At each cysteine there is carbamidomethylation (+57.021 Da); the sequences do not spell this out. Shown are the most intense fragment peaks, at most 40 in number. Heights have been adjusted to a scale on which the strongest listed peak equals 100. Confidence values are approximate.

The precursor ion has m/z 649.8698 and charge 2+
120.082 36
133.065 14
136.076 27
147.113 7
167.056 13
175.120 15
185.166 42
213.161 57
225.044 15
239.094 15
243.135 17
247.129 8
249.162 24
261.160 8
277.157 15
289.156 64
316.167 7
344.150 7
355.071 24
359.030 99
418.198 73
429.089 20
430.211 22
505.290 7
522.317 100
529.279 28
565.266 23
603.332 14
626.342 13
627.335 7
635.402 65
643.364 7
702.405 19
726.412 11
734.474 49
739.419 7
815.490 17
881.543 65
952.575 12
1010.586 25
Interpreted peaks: 120.082 -> imm F | 175.120 -> y1+ | 185.166 -> int(VL-CO) | 213.161 -> int(VL) | 243.135 -> int(LE) | 261.160 -> a2+ | 289.156 -> b2+ | 418.198 -> b3+ | 505.290 -> y4-NH3+ | 522.317 -> y4+ | 565.266 -> b4+ | 635.402 -> y5+ | 734.474 -> y6+ | 881.543 -> y7+ | 1010.586 -> y8+
Candidate: (+27.99)-FLEFVLPHIR
Estimated probability: 0.85
PTMs: formylation on the N-terminus
Calculated monoisotopic mass: 1297.7183 Da
Error: +5.2 ppm
Share of listed intensity explained: 59%
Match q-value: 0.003
Order not fixed by the main ion series: F1-L2, P7-I9

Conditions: Sample organism: Arabidopsis thaliana. Conditions of this sample: strain: Col-0; genotype: wild type; material: seedlings (cotyledons); treatment: lincomycin; time: 6 days after sowing; extract: soluble protein fraction. Proteins were cut into peptides with trypsin. The instrument in this experiment was Q Exactive.